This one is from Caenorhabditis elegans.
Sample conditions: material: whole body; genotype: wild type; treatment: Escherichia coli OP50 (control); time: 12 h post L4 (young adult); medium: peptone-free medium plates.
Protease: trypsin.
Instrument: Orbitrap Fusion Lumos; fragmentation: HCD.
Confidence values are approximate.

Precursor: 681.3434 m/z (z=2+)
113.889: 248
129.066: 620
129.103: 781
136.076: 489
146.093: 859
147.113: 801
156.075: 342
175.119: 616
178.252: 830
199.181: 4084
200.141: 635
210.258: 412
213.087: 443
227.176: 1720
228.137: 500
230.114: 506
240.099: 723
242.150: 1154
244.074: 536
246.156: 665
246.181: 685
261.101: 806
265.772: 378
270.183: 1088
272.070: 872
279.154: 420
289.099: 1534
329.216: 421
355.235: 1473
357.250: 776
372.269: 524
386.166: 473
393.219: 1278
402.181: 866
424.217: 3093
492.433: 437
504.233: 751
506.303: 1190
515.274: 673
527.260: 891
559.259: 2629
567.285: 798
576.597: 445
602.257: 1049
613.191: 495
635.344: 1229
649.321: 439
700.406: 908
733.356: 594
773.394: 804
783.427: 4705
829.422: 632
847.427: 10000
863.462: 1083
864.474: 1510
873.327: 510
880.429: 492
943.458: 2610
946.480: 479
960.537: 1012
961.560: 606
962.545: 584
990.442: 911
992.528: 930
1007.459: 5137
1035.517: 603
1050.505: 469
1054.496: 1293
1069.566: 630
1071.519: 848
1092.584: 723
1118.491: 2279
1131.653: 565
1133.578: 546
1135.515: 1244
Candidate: LLQC(cam)PDELM(ox)VK
Confidence: confident
Modifications: carbamidomethylation on C4 and oxidation on M9; Formula: C58H100N14O19S2; Theoretical neutral mass: 1360.6731 Da; Error: -0.6 ppm; Bonds covered: 8 of 10; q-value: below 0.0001; Protein match: Protein dhs-3 (dhs-3, A5JYX5); Measured neutral mass: 1360.672 Da; Stretches of unproven order: P5-D6
Annotation: 129.103 (y_1-H2O) | 147.113 (y_1) | 199.181 (a_2) | 213.087 (int PD) | 227.176 (b_2) | 242.150 (int LQ) | 246.181 (y_2) | 261.101 (int QC(cam)-CO) | 289.099 (int QC(cam)) | 355.235 (b_3) | 393.219 (y_3) | 402.181 (int LQC(cam)) | 424.217 (y_7^2) | 504.233 (y_8^2) | 506.303 (y_4) | 559.259 (y_9-H2O^2) | 635.344 (y_5) | 783.427 (y_7-CH4SO) | 829.422 (y_7-H2O) | 847.427 (y_7) | 943.458 (y_8-CH4SO) | 1007.459 (y_8) | 1071.519 (y_9-CH4SO) | 1118.491 (y_9-NH3) | 1135.515 (y_9)